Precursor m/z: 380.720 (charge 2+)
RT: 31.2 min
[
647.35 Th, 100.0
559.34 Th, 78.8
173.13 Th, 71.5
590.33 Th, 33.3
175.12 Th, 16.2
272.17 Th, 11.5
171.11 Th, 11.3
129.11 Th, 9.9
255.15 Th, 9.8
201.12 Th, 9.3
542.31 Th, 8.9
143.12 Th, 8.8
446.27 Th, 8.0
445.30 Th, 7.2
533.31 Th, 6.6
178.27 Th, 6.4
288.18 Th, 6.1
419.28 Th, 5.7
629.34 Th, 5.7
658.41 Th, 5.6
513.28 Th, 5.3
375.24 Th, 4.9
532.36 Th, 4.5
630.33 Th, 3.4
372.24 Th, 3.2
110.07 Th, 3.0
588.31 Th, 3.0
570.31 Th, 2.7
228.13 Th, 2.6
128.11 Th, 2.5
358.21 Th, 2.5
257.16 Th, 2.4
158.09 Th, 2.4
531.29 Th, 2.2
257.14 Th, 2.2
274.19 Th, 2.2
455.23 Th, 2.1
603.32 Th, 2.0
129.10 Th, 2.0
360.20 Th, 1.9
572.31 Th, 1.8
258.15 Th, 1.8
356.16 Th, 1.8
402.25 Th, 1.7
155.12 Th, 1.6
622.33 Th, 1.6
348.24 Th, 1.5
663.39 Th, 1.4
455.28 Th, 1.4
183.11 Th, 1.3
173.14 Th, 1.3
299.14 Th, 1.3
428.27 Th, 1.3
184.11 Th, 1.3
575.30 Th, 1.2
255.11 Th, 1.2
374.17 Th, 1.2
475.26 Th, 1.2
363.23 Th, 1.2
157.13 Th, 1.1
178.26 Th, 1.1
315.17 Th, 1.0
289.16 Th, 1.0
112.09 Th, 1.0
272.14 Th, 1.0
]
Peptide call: LGGSATVR
Assignment confidence: confident
Mods: none; Theoretical neutral mass: 759.4239 Da; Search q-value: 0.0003
Fragment assignments: y1 at 175.12 | y2 at 274.19 | y3 at 375.24 | y4 at 446.27 | y5 at 533.31 | y6 at 590.33 | y7 at 647.35 | b2 at 171.11 | b3 at 228.13 | b4 at 315.17 | y1-NH3 at 158.09 | y2-NH3 at 257.16 | y3-NH3 at 358.21 | y5-H2O(2+) at 258.15 | y6-H2O at 572.31 | y7-H2O at 629.34 | y7-NH3 at 630.33 | a2 at 143.12 | TV-CO internal at 173.13 | TV-H2O internal at 183.11 | TV internal at 201.12 | immonium R-NH3 at 112.09

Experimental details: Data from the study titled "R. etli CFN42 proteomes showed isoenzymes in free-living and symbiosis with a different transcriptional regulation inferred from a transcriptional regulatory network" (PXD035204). Sample from Rhizobium etli CFN 42. Enzyme used for proteolysis: trypsin. MS2 spectra: HCD, acquired on LTQ.